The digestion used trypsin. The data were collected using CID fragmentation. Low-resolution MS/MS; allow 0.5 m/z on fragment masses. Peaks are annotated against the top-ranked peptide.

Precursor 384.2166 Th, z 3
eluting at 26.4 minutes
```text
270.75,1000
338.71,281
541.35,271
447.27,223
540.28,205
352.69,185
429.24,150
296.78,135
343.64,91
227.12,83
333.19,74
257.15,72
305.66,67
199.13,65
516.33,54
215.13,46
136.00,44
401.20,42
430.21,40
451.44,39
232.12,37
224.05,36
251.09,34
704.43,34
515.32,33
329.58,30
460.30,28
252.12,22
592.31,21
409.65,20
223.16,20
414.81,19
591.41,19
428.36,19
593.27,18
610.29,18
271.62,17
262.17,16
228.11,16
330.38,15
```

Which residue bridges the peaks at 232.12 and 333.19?
A difference of 101.07 is observed; it matches threonine (T), residue mass 101.05.

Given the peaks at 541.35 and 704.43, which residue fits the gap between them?
Here the gap is 163.08, a match for tyrosine (Y) with its residue mass of 163.06.

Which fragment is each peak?
b5²⁺ 270.75, b5 541.35, y4 447.27, b6²⁺ 352.69, y4-H2O 429.24, y5-H2O²⁺ 296.78, b6-H2O²⁺ 343.64, y3 333.19, y5²⁺ 305.66, immonium Y 136.00, y2 232.12, b6 704.43, b8²⁺ 460.30, y5-H2O 592.31, y5 610.29

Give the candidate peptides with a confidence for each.
LRGTLYNTGR, very high

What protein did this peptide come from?
Carbonic anhydrase-related protein 11 (Ca11, O70354, Mus musculus), residues 96 to 105 (not unique: other genes encoding it, 5).

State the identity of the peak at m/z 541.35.
The ion b5 accounts for m/z 541.35: the first 5 residues (LRGTL), charge 1+.

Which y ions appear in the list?
y2, y3, y4 and y5.